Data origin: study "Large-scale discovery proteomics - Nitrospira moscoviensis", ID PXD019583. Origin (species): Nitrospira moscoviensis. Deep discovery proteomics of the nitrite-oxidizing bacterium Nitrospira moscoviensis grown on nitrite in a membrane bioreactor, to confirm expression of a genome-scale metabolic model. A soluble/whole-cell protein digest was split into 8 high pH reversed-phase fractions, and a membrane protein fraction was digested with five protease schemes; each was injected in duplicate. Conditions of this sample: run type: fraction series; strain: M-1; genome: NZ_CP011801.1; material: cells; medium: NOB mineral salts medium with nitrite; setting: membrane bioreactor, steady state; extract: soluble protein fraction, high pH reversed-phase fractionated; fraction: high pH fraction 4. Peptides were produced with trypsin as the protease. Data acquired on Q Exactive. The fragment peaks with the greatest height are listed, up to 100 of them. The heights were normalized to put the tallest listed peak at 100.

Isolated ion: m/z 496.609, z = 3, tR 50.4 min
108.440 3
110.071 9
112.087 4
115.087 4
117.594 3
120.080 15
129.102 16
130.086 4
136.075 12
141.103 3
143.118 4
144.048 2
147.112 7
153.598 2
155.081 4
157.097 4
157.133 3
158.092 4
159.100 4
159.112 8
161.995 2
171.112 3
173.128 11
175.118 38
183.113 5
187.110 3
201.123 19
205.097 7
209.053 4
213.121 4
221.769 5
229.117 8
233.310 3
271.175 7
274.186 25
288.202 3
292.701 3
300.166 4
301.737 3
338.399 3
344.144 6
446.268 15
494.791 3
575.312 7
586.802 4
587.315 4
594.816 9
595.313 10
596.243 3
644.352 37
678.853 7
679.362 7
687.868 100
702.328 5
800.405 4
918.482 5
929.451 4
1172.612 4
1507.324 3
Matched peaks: y1+ +R 175.118 | y2+ +L 288.202 | y4+ +SA 446.268 | y5+ +E 575.312 | y8+ +TEL 918.482 | y10++ +NR 594.816 | y11++ +V 644.352 | y12++ +S 687.868 | b2+ +IS 201.123 | y1-NH3+ 158.092 | y2-NH3+ 271.175 | y7-NH3+ 800.405 | b2-H2O+ 183.113 | a2+ 173.128 | R-NH3 immonium 112.087 | y10++ M+1 595.313
Rank 1: ISVNRTELESALR [99%]
Modified residues: none
Molecular formula: C62H110N20O22
Share of listed intensity explained: 54%
Bond coverage: 8 of 12
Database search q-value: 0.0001
Protein match: Beta sliding clamp (dnaN, A0A0K2G663)
Location: 265-277
Protein's organism: Nitrospira moscoviensis
Residues the ladder does not order: N4-R5, T6-L8, S10-A11